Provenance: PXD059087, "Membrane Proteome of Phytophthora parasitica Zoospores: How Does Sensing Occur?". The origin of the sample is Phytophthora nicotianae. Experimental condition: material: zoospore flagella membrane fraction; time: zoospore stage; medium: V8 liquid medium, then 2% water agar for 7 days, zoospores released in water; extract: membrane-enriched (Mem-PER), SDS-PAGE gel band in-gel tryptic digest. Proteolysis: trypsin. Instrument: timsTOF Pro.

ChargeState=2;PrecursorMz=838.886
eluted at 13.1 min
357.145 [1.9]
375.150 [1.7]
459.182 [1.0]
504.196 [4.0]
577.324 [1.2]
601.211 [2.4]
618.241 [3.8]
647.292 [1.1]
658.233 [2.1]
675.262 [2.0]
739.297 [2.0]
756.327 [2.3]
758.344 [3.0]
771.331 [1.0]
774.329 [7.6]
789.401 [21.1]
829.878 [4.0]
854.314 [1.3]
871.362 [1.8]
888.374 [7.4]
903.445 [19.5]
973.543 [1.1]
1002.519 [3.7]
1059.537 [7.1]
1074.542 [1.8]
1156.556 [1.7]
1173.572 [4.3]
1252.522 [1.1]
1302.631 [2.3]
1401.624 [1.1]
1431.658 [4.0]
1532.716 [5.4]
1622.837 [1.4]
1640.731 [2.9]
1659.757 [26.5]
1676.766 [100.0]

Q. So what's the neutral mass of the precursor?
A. 1675.757 Da = 2 × (m/z − 1.00728).

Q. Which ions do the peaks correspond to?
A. {"y5+": 577.32, "y7+": 789.40, "y8+": 903.45, "y9+": 1002.52, "y10+": 1059.54, "y11+": 1173.57, "y12+": 1302.63, "y13+": 1431.66, "y14+": 1532.72, "b4+": 375.15, "b5+": 504.20, "b6+": 618.24, "b7+": 675.26, "b8+": 774.33, "b9+": 888.37, "b14+": 1401.62, "y11-NH3+": 1156.56, "y14-NH3++": 758.34, "b4-H2O+": 357.15, "b6-NH3+": 601.21, "b7-NH3+": 658.23, "b8-H2O+": 756.33, "precursor-H2O++": 829.88, "precursor+": 1676.77}

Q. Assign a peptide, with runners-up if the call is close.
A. GSTEENGVNPDSTLEK, probability 99%

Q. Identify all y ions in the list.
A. y5, y7, y8, y9, y10, y11, y12, y13 and y14.

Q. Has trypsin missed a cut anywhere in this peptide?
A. None present.